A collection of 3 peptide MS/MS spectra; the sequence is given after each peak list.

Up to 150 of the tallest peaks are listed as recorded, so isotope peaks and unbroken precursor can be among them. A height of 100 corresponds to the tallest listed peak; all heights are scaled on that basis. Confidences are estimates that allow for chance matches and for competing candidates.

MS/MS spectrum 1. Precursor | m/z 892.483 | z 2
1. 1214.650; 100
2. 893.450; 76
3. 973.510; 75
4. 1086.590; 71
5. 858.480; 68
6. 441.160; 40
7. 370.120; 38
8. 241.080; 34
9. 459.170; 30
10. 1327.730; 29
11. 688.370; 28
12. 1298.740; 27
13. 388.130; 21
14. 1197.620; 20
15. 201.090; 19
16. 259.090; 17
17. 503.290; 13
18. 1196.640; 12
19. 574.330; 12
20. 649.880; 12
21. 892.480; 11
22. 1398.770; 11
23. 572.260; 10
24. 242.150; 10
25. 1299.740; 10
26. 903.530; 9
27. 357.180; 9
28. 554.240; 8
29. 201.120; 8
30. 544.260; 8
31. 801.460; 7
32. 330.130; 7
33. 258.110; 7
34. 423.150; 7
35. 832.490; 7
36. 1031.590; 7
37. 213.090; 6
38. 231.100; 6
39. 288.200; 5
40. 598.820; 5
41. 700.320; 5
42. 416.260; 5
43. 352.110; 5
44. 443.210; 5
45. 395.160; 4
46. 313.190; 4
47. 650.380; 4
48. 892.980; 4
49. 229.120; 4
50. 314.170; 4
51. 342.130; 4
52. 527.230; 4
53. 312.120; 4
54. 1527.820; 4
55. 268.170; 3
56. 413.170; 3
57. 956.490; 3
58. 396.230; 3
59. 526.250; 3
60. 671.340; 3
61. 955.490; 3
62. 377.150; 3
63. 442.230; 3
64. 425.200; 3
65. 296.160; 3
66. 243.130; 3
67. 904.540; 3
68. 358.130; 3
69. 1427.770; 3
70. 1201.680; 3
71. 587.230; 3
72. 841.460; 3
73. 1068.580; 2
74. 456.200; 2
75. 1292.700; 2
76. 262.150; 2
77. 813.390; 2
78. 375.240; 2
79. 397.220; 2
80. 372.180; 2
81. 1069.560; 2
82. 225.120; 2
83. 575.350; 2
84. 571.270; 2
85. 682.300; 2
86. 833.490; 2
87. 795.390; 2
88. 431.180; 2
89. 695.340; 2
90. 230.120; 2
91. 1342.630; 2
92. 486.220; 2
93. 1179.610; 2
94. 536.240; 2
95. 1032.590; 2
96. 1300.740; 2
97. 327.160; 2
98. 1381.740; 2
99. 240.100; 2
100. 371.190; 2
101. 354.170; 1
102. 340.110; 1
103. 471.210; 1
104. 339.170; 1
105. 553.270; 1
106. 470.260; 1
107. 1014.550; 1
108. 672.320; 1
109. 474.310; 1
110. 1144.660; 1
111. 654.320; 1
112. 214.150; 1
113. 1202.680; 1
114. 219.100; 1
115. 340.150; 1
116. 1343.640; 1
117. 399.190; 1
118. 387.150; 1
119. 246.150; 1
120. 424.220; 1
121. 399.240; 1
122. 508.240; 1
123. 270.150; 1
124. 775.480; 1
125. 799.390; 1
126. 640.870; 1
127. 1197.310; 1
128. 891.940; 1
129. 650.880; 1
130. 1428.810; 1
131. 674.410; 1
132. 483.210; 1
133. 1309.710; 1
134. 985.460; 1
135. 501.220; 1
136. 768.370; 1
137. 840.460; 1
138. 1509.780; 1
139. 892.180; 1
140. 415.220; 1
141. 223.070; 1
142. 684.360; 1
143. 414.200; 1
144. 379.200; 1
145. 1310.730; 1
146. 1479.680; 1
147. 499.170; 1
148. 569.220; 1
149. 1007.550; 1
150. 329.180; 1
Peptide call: DIQEPGLQAGTVTVISR (good)
Formula: C76H130N22O27 | Theoretical neutral mass: 1782.9476 Da
Annotation: a(2) = 201.120, b(2) = 229.120, y(2) = 262.150, a(3) = 329.180, b(3)-H2O = 339.170, b(3)-NH3 = 340.150, b(3) = 357.180, y(3) = 375.240, y(4) = 474.310, b(4) = 486.220, y(5) = 575.350, y(13)-H2O²⁺ = 640.870, y(13)²⁺ = 649.880, y(13)²⁺ iso1 = 650.380, y(13)²⁺ iso2 = 650.880, y(6) = 674.410, y(7) = 775.480, y(8) = 832.490, y(8) iso1 = 833.490, parent²⁺ = 892.480, parent²⁺ iso1 = 892.980, y(9) = 903.530, y(9) iso1 = 904.540, y(10)-NH3 = 1014.550, y(10) = 1031.590, y(10) iso1 = 1032.590, y(11) = 1144.660, y(12) = 1201.680, y(12) iso1 = 1202.680, y(13) = 1298.740, y(13) iso1 = 1299.740, y(13) iso2 = 1300.740, y(14) = 1427.770

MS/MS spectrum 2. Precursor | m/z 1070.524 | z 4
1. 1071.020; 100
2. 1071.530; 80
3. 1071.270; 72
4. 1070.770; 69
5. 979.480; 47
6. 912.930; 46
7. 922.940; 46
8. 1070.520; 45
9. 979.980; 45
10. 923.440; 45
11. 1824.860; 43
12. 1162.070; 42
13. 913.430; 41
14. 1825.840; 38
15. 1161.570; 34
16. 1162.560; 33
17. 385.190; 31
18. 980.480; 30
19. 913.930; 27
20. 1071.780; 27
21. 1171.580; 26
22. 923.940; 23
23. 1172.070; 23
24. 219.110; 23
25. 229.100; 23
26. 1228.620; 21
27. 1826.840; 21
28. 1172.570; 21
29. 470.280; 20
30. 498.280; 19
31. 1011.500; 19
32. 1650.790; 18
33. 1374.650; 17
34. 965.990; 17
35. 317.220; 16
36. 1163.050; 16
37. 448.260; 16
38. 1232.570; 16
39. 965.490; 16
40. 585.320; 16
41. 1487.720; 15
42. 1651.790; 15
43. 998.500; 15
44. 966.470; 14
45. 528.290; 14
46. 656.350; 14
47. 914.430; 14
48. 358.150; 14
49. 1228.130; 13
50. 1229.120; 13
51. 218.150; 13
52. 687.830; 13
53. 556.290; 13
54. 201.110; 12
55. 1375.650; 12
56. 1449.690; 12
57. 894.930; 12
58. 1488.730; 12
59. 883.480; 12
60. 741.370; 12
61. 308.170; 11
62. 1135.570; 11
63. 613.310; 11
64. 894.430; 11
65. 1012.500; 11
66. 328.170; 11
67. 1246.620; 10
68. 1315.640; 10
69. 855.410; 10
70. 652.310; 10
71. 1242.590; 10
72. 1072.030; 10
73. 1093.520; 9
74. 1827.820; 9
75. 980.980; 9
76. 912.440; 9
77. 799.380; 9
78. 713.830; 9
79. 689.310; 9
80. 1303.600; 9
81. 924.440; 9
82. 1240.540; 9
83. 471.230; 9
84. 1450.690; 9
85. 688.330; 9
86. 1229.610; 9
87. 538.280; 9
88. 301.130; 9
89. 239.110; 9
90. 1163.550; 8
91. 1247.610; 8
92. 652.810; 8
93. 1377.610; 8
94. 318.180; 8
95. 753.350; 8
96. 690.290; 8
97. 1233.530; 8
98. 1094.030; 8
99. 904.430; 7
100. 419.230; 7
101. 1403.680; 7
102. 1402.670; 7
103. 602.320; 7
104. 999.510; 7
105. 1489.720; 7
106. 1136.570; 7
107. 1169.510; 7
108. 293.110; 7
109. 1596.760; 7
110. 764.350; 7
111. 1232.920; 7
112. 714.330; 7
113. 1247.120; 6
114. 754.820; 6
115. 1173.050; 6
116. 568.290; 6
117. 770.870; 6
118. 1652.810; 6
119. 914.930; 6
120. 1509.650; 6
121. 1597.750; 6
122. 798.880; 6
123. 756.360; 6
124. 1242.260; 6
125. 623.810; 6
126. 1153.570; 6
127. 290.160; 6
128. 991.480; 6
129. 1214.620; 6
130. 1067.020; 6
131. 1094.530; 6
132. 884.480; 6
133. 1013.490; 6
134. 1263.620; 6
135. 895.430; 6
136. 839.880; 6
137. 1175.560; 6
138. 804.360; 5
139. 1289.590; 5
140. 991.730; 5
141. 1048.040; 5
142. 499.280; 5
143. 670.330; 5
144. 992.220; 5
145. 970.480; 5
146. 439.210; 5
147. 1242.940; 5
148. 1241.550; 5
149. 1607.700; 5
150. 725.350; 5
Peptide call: AFVTHGGANGVYEAIYHGIPMVGIPMFGEQHDNIAHMVAK (firm)
Formula: C193H288N52O53S3 | Theoretical neutral mass: 4278.0601 Da
Annotation: y(2) = 218.150, b(2) = 219.110, PM internal = 229.100, YH internal = 301.130, HGI internal = 308.170, y(3) = 317.220, b(3) = 318.180, PMV internal = 328.170, YHG internal = 358.150, PMVG internal = 385.190, b(4) = 419.230, AHMV internal = 439.210, y(4) = 448.260, a(5) = 528.290, b(5)-H2O = 538.280, b(5) = 556.290, y(10)²⁺ = 568.290, y(5) = 585.320, b(6) = 613.310, y(11)-NH3²⁺ = 623.810, b(13)²⁺ = 652.310, b(13)²⁺ iso1 = 652.810, y(6) = 656.350, b(7) = 670.330, b(14)²⁺ = 687.830, b(14)²⁺ iso1 = 688.330, PMFGEQ internal = 690.290, y(13)²⁺ = 725.350, b(8) = 741.370, y(14)²⁺ = 798.880, y(14)²⁺ iso1 = 799.380, b(9) = 855.410, y(8) = 883.480, y(8) iso1 = 884.480, b(17)²⁺ = 894.430, b(17)²⁺ iso1 = 894.930, b(17)²⁺ iso2 = 895.430, y(16)-NH3²⁺ = 904.430, b(10) = 912.440, y(16)²⁺ = 912.930, y(16)²⁺ iso1 = 913.430, y(16)²⁺ iso2 = 913.930, y(16)²⁺ iso3 = 914.430, b(18)²⁺ = 922.940, b(18)²⁺ iso1 = 923.440, b(18)²⁺ iso2 = 923.940, b(18)²⁺ iso3 = 924.440, b(19)-H2O²⁺ = 970.480, b(19)²⁺ = 979.480, b(19)²⁺ iso1 = 979.980, b(19)²⁺ iso2 = 980.480, b(19)²⁺ iso3 = 980.980, y(9) = 998.500, y(9) iso1 = 999.510, b(11) = 1011.500, b(11) iso1 = 1012.500, parent⁴⁺ = 1070.520, parent⁴⁺ iso1 = 1070.770, parent⁴⁺ iso2 = 1071.020, parent⁴⁺ iso3 = 1071.270, b(21)²⁺ = 1093.520, b(21)²⁺ iso1 = 1094.030, b(21)²⁺ iso2 = 1094.530, y(10) = 1135.570, y(10) iso1 = 1136.570, y(21)²⁺ = 1161.570, y(21)²⁺ iso1 = 1162.070, b(23)²⁺ = 1171.580, b(24)²⁺ = 1228.130, y(23)²⁺ = 1246.620, y(23)²⁺ iso1 = 1247.120, y(11) = 1263.620, b(13) = 1303.600, b(14) = 1374.650, b(14) iso1 = 1375.650, y(13) = 1449.690, y(13) iso1 = 1450.690, b(15) = 1487.720, b(15) iso1 = 1488.730, y(14) = 1596.760, y(14) iso1 = 1597.750, b(16) = 1650.790, b(16) iso1 = 1651.790, y(16) = 1824.860, b(18)-NH3 = 1827.820

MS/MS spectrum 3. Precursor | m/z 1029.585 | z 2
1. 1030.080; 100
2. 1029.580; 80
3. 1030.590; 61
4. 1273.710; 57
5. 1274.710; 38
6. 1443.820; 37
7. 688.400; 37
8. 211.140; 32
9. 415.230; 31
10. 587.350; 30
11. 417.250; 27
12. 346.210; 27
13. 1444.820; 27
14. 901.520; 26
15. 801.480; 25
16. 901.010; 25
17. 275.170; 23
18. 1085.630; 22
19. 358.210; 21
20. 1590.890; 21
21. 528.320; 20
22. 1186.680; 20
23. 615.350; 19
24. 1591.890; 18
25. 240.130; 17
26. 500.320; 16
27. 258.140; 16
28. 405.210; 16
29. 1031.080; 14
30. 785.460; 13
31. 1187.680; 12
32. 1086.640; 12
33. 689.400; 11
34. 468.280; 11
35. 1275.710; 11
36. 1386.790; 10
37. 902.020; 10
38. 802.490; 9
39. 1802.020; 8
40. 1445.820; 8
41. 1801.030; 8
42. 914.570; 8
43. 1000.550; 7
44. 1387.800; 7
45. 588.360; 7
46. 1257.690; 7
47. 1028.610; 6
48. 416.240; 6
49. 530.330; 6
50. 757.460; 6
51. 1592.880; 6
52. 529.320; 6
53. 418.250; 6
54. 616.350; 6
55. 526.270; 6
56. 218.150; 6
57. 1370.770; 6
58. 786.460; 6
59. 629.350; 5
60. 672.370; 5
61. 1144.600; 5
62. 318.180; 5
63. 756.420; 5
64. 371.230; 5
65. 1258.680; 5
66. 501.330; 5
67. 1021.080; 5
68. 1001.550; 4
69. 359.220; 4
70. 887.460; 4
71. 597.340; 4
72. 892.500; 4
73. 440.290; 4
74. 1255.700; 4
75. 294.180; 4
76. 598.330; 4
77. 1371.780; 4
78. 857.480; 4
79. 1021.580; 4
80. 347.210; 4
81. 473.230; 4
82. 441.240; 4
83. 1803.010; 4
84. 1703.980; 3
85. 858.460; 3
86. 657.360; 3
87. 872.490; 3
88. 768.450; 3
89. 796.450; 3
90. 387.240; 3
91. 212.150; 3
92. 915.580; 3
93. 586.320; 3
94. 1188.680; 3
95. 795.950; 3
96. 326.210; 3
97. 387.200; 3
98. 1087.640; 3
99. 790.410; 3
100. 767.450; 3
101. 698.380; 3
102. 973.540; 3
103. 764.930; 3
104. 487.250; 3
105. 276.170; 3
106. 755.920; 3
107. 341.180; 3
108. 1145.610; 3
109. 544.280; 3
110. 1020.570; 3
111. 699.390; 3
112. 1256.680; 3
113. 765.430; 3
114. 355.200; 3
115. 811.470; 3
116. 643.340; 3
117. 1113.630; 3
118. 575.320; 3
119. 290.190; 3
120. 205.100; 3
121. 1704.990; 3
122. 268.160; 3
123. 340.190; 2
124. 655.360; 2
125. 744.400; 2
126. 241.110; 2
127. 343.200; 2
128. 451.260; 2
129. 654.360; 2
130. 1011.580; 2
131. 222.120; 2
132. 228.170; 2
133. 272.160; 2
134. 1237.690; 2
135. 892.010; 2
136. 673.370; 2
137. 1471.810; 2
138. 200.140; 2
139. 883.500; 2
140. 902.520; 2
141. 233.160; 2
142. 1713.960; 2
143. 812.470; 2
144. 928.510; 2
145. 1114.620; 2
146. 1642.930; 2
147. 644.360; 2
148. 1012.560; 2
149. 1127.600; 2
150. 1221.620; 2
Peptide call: KEPLFGISTGNIITGLAAGAK (firm)
Formula: C93H156N24O28 | Theoretical neutral mass: 2057.1521 Da
Annotation: y(2)-H2O = 200.140, y(2) = 218.150, b(2)-H2O = 240.130, b(2) = 258.140, ITG internal = 272.160, y(3) = 275.170, LFG internal = 318.180, EPL internal = 340.190, TGLA internal = 343.200, y(4) = 346.210, y(4) iso1 = 347.210, b(3) = 355.200, PLF internal = 358.210, y(5) = 417.250, y(5) iso1 = 418.250, a(4) = 440.290, b(4)-NH3 = 451.260, b(4) = 468.280, PLFGI internal = 528.320, PLFGI internal iso1 = 529.320, y(6) = 530.330, y(7) = 587.350, b(5)-H2O = 597.340, b(5)-NH3 = 598.330, b(5) = 615.350, b(5) iso1 = 616.350, b(12)²⁺ = 629.350, b(6)-H2O = 654.360, b(6) = 672.370, b(6) iso1 = 673.370, y(8) = 688.400, y(8) iso1 = 689.400, b(15)-H2O²⁺ = 755.920, b(15)-NH3²⁺ = 756.420, a(7) = 757.460, b(15)²⁺ = 764.930, b(15)²⁺ iso1 = 765.430, b(7)-H2O = 767.450, b(7) = 785.460, b(7) iso1 = 786.460, y(17)²⁺ = 795.950, y(17)²⁺ iso1 = 796.450, y(9) = 801.480, y(9) iso1 = 802.490, b(8) = 872.490, y(19)-H2O²⁺ = 892.010, b(18)²⁺ = 892.500, y(19)²⁺ = 901.010, y(10) = 914.570, y(10) iso1 = 915.580, b(9) = 973.540, y(11)-NH3 = 1011.580, b(10)-H2O = 1012.560, parent-H2O²⁺ = 1020.570, parent-NH3²⁺ = 1021.080, parent-NH3²⁺ iso1 = 1021.580, parent²⁺ = 1029.580, parent²⁺ iso1 = 1030.080, parent²⁺ iso2 = 1030.590, y(12) = 1085.630, y(12) iso1 = 1086.640, y(12) iso2 = 1087.640, b(11) = 1144.600, b(11) iso1 = 1145.610, y(13) = 1186.680, y(13) iso1 = 1187.680, y(13) iso2 = 1188.680, y(14)-H2O = 1255.700, y(14)-NH3 = 1256.680, b(12) = 1257.690, y(14) = 1273.710, y(14) iso1 = 1274.710, y(14) iso2 = 1275.710, b(13) = 1370.770, b(13) iso1 = 1371.780, y(15) = 1386.790, y(15) iso1 = 1387.800, y(16) = 1443.820, y(16) iso1 = 1444.820, y(16) iso2 = 1445.820, b(14) = 1471.810, y(17) = 1590.890, y(17) iso1 = 1591.890, y(17) iso2 = 1592.880, y(18) = 1703.980, y(18) iso1 = 1704.990, y(19) = 1801.030, y(19) iso1 = 1802.020, y(19) iso2 = 1803.010

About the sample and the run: Sampled organism(s): Rattus norvegicus. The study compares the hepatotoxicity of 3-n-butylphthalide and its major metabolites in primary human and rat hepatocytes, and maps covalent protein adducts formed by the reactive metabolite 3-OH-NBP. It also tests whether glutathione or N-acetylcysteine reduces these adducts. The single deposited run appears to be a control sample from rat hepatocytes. The protein sample was treated with trypsin for digestion. Run on Q Exactive HF-X.